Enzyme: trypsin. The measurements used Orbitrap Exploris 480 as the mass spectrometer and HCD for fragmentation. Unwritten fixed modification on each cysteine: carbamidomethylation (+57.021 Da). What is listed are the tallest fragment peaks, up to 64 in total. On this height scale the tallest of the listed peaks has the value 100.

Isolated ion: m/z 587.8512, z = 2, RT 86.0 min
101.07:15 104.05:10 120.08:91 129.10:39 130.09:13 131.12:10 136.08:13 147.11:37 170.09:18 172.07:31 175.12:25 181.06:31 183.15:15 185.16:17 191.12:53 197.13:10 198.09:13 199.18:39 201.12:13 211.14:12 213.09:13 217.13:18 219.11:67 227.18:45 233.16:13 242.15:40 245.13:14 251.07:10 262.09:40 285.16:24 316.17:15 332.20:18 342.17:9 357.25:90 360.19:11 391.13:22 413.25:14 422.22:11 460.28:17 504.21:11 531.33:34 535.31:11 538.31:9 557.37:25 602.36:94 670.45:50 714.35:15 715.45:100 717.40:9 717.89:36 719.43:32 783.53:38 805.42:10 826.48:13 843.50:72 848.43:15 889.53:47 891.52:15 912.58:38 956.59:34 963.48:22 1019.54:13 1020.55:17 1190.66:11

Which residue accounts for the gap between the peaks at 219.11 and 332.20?
With a residue mass of 113.08, leucine or isoleucine (L/I) matches the gap of 113.09.

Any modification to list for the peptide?
The answer is no.

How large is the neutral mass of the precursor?
That works out to 1173.688 Da: (m/z − 1.00728) × 2.

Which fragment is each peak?
* 175.12 = y1
* 531.33 = y5
* 602.36 = y6
* 715.45 = y7
* 843.50 = y8
* 956.59 = y9
* 219.11 = b2
* 332.20 = b3
* 826.48 = y8-NH3
* 413.25 = y8-H2O++
* 191.12 = a2
* 101.07 = Imm-Q
* 120.08 = Imm-F

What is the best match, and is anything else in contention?
AFLQLAASVVR - 99%
Looks chimeric with: NM[+15.9949]EIISIPLK (2+, m/z 587.33): y1 147.11, b2 262.09, y3 357.25, b3 391.13, b4 504.21, y5 557.37, y6 670.45, y7 783.53, y8 912.58